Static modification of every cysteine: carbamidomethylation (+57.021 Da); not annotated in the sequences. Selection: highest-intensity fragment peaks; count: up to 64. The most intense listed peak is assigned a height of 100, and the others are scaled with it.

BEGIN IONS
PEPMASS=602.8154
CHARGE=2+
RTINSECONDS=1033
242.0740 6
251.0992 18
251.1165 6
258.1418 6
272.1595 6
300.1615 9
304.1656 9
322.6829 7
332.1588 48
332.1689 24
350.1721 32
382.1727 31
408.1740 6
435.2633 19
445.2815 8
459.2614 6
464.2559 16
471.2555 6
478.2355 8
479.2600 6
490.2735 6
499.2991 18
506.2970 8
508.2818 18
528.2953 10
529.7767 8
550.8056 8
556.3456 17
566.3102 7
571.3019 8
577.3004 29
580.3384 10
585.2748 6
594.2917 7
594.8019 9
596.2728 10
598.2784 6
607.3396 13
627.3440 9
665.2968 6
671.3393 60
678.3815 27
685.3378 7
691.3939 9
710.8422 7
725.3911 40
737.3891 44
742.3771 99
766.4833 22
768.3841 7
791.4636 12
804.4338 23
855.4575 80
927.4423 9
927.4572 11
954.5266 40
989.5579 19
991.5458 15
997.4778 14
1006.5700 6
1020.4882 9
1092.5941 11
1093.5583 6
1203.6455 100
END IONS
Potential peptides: {"YSVLAYTM[Oxidation]IK": "99%"}
PTMs: oxidation on M8 | Formula: C56H89N11O16S | Error: -3.9 ppm | From protein: Alpha-1,2-mannosyltransferase MNN5 (MNN5, P46982) | Location: 160-169 | Organism: Saccharomyces cerevisiae | Neutral mass: 1203.616 Da
Interpreted peaks: 251.10 b2, 332.16 b3-H2O, 350.17 b3, 490.27 y4-H2O, 508.28 y4, 594.29 p-NH3^2, 607.34 y5-CH4SO, 671.34 y5, 678.38 y6-CH4SO, 742.38 y6, 791.46 y7-CH4SO, 855.46 y7, 954.53 y8

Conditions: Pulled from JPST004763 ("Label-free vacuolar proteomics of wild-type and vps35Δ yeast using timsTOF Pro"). The origin of the sample is Saccharomyces cerevisiae. Conditions of this sample: strain: BY4741; material: isolated vacuoles; genotype: vps35 deletion; time: stationary phase. Protease used: trypsin. The instrument used was timsTOF Pro.